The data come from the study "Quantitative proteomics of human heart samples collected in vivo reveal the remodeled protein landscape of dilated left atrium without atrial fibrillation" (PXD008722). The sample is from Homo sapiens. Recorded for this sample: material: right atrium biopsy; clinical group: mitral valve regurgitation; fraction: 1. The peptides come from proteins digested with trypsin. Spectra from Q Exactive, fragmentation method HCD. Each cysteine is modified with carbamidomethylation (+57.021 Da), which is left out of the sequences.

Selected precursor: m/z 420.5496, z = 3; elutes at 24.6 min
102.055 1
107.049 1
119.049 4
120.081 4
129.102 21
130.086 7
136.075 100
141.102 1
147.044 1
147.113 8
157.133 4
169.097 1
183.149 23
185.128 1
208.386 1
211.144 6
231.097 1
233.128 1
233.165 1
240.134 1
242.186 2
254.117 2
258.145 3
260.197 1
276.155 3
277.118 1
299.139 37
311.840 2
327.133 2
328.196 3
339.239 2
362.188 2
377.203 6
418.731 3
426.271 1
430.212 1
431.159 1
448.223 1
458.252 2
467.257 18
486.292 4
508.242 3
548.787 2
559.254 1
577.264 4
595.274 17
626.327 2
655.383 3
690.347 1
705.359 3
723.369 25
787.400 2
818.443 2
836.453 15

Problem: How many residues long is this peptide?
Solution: It has 10 residues.

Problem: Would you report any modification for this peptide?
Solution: No.

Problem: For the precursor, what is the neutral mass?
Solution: 1258.627 Da, found by subtracting 1.00728 from the m/z and multiplying the difference by 3.

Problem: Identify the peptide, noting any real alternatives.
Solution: YYPLKSMTEK
Conf.: 99%

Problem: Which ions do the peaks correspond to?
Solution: 102.055 is imm(E), 129.102 is y1-H2O, 130.086 is y1-NH3, 136.075 is imm(Y), 147.113 is y1, 183.149 is int PL-CO, 211.144 is int PL, 231.097 is int TE, 242.186 is int LK, 258.145 is y2-H2O, 276.155 is y2, 299.139 is a2, 311.840 is y8^3+, 327.133 is b2, 339.239 is int PLK, 362.188 is y6^2+, 377.203 is y3, 418.731 is y7^2+, 426.271 is int PLKS, 448.223 is int KSMT, 458.252 is y8-H2O^2+, 467.257 is y8^2+, 508.242 is y4, 548.787 is y9^2+, 577.264 is y5-H2O, 595.274 is y5, 705.359 is y6-H2O, 723.369 is y6, 818.443 is y7-H2O, 836.453 is y7